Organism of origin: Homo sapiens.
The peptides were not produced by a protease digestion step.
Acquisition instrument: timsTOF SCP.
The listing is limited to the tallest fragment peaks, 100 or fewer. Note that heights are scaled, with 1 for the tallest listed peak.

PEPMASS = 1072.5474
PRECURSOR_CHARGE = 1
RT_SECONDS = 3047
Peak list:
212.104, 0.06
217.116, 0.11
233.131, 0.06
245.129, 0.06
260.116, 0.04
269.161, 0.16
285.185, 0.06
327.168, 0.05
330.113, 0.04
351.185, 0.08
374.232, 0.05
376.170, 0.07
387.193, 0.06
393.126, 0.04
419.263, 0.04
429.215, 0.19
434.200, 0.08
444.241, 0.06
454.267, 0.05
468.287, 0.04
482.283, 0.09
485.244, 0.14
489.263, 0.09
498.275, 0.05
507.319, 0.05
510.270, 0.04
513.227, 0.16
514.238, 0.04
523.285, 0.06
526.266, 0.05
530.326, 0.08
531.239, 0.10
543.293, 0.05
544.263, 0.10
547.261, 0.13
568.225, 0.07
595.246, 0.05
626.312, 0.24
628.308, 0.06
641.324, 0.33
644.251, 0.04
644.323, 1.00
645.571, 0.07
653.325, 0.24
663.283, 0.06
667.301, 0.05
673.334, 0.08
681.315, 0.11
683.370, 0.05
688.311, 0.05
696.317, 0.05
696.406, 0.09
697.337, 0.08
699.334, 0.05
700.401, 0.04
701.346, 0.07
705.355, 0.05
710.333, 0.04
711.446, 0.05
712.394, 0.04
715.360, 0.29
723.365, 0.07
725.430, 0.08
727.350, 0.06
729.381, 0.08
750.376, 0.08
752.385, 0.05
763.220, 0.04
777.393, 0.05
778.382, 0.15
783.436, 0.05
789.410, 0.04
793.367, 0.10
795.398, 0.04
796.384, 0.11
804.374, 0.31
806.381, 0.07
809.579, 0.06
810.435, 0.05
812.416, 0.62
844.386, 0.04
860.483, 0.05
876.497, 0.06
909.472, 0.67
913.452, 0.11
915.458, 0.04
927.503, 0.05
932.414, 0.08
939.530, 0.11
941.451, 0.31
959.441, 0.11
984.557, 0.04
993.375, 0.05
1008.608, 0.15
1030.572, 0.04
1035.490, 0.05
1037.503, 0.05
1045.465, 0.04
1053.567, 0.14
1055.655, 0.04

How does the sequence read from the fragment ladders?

The neutral mass calculated from the precursor m/z 1072.5474 and charge 1+ is 1071.540 Da.

y series, read from the C-terminus, beginning at water plus a proton (19.018):
y2 269.161: +250.143 = possibly H + L/I
y 644.323: +375.162 = a gap, left open
y 715.360: +71.037 = A
y 812.416: +97.056 = P
y 909.472: +97.056 = P
Last y -> MH+ (whole peptide): 163.08 = Y

Here is the b series, read from the N-terminus and starting from a proton (1.007):
b 429.215: +428.208 = a gap, left open
b 526.266: +97.051 = P
b 673.334: +147.068 = F
b 804.374: +131.040 = M
Last b ion to whole peptide (MH+, less water): 250.16 = possibly H + L/I

Sequence with mass gaps: YPPAPFM[250.143 Da].

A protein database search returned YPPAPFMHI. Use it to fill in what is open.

250.143: HI, 250.143 by calculation
Its calculated mass is 1071.521 Da, and the precursor gives 1071.540.

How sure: 99%
Annotated peaks: [(233.131, "a(2)"), (269.161, "y(2)"), (376.170, "internal PFM"), (429.215, "b(4)"), (498.275, "a(5)"), (510.270, "internal PPAPF"), (513.227, "internal PFMH"), (514.238, "internal PFMH M+1"), (526.266, "b(5)"), (544.263, "internal PAPFM"), (644.323, "y(5)"), (673.334, "b(6)"), (681.315, "internal PAPFMH"), (715.360, "y(6)"), (804.374, "b(7)"), (812.416, "y(7)"), (909.472, "y(8)")]